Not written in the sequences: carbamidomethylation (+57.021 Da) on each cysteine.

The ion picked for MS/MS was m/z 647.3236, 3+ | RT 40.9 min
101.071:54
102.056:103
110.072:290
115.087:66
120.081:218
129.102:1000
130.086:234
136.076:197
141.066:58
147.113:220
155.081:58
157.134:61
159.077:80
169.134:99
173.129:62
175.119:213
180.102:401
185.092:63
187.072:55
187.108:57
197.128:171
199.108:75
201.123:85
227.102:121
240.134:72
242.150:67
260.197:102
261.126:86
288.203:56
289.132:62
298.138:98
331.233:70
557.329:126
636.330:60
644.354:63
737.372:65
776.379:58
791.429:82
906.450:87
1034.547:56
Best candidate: LM(ox)EVCKEKDFSPEALK
Assignment confidence: high
Elemental formula: C84H138N20O28S2 | Calculated mass: 1938.9431 Da | Precursor error: +3.0 ppm | Cleavages seen: 9 of 15 | Source protein: Eukaryotic translation initiation factor 3 subunit H (EIF3H, O15372) | Species: Homo sapiens | Neutral mass: 1938.949 Da | Order not fixed by the main ion series: L1-M2, E3-E7, P12-E13
Fragment annotation: 102.056 -> imm(E), 120.081 -> imm(F), 129.102 -> y1-H2O, 130.086 -> y1-NH3, 147.113 -> y1, 197.128 -> b2-CH4SO, 260.197 -> y2, 261.126 -> b2, 298.138 -> int. PEA, 331.233 -> y3, 557.329 -> y5, 644.354 -> y6, 791.429 -> y7, 906.450 -> y8, 1034.547 -> y9

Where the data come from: In terms of species, the sample is from Homo sapiens. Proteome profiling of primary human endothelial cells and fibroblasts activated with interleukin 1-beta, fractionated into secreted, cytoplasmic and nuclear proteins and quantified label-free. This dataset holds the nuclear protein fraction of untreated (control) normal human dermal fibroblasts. Sample details: material: primary fibroblasts; treatment: untreated control; extract: nuclear protein fraction; method: LC-MS/MS Q Exactive, data-dependent, label-free. The digest was prepared with trypsin. Fragmentation: HCD.